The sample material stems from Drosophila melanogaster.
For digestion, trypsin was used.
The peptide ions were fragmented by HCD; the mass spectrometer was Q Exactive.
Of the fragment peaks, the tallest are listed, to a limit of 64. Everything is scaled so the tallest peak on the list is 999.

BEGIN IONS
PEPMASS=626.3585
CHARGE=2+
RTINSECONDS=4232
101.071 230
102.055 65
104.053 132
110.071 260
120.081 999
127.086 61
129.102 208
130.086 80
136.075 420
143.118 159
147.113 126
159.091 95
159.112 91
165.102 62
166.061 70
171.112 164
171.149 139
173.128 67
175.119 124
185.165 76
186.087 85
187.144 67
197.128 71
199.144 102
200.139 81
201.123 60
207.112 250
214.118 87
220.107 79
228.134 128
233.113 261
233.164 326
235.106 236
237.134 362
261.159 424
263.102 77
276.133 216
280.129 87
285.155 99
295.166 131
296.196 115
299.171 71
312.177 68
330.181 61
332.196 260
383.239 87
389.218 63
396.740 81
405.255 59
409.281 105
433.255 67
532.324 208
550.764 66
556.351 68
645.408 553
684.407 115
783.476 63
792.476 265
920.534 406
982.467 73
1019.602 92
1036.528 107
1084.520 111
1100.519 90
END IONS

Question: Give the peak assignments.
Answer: 101.07 = immonium Q | 110.07 = immonium H | 120.08 = immonium F | 233.11 = y2 | 237.13 = b2 | 296.20 = PVV internal | 389.22 = LFQ internal | 396.74 = b7(2+) | 409.28 = PVVL internal | 433.26 = b4 | 532.32 = b5 | 556.35 = PVVLF internal | 645.41 = b6 | 684.41 = PVVLFQ internal | 792.48 = b7 | 920.53 = b8 | 1019.60 = b9

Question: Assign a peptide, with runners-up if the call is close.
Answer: VHPVVLFQVVD (confident)

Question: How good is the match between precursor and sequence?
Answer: From the calculated m/z, 626.3584, an error of +0.1 ppm follows.

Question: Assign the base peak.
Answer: Ion: immonium F. m/z: 120.081. Corresponds to the immonium ion of phenylalanine.

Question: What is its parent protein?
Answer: Eukaryotic translation initiation factor 3 subunit F-1 (eIF3f1, Q9VN50), residues 10 to 20.